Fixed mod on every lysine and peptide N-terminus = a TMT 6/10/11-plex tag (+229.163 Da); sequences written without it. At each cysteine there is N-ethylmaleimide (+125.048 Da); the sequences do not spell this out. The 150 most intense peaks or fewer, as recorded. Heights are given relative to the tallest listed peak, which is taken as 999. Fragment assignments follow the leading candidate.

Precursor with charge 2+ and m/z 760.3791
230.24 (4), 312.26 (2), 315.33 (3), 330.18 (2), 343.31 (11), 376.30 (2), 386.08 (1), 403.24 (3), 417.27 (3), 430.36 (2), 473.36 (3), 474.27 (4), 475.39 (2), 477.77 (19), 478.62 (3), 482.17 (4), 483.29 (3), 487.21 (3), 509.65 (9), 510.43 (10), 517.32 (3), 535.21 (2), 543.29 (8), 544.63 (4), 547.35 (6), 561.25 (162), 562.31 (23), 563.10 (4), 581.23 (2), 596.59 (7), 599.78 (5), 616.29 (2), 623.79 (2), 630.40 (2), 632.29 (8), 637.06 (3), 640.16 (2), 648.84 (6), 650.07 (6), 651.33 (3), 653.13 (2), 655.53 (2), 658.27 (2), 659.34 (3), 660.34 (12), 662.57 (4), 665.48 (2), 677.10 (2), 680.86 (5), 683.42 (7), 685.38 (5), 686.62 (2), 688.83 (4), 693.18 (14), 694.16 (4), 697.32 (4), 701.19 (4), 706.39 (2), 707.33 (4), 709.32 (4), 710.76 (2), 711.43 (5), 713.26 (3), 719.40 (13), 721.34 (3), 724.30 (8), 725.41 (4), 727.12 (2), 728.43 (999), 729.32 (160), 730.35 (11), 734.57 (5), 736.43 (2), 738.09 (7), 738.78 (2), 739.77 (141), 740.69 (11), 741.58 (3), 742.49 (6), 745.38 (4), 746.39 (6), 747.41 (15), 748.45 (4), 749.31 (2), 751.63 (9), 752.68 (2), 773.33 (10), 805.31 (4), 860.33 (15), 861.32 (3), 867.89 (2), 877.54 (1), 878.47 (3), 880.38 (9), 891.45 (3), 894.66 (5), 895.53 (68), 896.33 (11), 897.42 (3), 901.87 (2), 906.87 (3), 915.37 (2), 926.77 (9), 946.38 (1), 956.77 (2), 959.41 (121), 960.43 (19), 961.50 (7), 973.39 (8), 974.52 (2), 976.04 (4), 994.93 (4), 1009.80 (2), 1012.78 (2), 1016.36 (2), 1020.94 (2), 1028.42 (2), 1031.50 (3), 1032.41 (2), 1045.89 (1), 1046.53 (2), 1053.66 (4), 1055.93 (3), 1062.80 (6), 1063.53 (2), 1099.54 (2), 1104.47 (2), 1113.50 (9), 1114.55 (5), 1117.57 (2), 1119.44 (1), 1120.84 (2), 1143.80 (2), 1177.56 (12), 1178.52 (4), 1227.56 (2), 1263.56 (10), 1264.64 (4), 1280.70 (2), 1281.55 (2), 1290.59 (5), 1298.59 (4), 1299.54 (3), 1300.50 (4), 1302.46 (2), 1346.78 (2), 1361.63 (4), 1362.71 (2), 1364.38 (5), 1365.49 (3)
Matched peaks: 561.25 (y(4)), 562.31 (y(4) isotope), 959.41 (b(7)), 960.43 (b(7) isotope)
Peptide matches:
* LGM[+15.9949]LSPDGTCR 90%
Modified residues: oxidation on M3
Chemical formula: C60[13C]4H107N16[15N]O21S2
Theoretical neutral mass: 1518.7373 Da
From protein: Fatty acid synthase (Fasn, P19096)
Position in protein: 203-213
Species: Mus musculus

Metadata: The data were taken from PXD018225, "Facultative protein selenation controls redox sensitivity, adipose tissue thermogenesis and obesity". Source organism: Mus musculus. Peptides were generated by digestion with trypsin. Spectra from LTQ Orbitrap Velos, fragmentation method CID. Fragment m/z values are accurate only to about 0.5.